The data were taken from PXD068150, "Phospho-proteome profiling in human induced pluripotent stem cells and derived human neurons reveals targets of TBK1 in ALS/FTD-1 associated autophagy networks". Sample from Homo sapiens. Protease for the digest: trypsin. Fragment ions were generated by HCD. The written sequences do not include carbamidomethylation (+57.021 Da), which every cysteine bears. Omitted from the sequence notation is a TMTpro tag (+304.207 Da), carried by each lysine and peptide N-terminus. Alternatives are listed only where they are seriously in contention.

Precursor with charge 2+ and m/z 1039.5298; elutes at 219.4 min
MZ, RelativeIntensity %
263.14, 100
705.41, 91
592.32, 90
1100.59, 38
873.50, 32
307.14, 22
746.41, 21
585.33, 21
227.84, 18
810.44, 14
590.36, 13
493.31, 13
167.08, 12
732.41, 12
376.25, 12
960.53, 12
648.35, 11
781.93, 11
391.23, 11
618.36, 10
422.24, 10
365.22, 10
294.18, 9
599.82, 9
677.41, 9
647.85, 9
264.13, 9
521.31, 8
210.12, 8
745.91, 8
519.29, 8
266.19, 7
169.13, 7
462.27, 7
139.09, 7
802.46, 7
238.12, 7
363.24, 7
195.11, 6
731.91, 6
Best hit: ATDIPASAS[Phospho]PPPVAGVPF
Chance of being right: 0.90
Modifications: phosphorylation on S9
Molecular formula: C86[13C]7H146N19[15N]2O30P
Share of listed intensity explained: 64%
Taxon: Homo sapiens
Order not fixed by the main ion series: T2-D3, A8-V16, P17-F18
Annotated peaks: 263.14 y2+ | 376.25 b1+ | 592.32 b3+ | 705.41 b4+ | 802.46 b5+ | 873.50 b6+ | 960.53 b7+ | 1100.59 b9-H3PO4+ | 677.41 a4+ | 195.11 internal-PP | 294.18 internal-PPV | 365.22 internal-PPVA | 391.23 internal-PPPV | 422.24 internal-PPVAG | 462.27 internal-PPPVA | 519.29 internal-PPPVAG | 521.31 internal-PPVAGV